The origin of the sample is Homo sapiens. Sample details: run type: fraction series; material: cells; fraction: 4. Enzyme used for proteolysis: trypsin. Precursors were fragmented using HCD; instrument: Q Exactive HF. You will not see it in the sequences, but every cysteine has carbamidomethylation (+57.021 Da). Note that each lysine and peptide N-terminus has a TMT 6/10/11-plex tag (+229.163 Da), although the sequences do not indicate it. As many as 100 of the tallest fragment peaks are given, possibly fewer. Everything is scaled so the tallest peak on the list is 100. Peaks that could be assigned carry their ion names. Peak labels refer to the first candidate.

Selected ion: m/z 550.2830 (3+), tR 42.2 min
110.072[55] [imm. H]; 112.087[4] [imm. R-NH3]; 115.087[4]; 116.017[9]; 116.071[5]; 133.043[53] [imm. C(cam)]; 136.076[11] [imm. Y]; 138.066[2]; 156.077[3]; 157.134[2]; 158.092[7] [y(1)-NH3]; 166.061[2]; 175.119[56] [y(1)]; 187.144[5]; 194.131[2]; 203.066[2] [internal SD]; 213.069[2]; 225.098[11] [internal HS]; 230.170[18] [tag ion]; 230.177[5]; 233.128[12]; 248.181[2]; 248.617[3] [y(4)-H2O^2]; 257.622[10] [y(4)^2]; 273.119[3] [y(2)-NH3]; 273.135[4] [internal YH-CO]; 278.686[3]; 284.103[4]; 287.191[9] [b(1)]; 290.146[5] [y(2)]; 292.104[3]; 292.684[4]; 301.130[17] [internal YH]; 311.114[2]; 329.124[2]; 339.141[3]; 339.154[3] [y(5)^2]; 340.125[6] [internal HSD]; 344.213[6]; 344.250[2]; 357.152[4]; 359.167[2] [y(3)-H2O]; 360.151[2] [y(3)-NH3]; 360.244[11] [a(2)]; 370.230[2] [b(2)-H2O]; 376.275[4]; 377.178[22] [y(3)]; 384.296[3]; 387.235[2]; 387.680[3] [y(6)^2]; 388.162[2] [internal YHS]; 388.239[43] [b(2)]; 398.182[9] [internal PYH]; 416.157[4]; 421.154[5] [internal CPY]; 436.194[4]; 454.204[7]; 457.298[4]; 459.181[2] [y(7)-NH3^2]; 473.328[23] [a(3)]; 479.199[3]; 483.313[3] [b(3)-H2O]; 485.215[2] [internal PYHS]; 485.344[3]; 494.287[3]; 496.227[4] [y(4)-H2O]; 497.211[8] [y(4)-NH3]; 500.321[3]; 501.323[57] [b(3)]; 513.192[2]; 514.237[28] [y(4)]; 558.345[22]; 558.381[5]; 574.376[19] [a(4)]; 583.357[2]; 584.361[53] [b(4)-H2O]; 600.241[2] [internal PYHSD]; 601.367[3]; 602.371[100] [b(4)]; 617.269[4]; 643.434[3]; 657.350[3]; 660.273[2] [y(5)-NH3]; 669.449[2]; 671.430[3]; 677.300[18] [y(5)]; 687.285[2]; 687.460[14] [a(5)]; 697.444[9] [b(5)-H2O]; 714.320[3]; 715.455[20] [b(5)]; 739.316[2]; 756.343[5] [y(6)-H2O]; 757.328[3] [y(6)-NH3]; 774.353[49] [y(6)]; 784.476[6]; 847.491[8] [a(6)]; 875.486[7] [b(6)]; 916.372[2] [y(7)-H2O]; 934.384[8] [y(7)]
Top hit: GTLTLCPYHSDR (very strong)
Formula: C68[13C]4H114N19[15N]O22S
Theoretical neutral mass: 1647.8242 Da
Mass error: +1.8 ppm
Bond coverage: 11 of 11
Source protein: 26S proteasome non-ATPase regulatory subunit 2 (PSMD2, Q13200)
Protein's organism: Homo sapiens
Precursor neutral mass: 1647.827 Da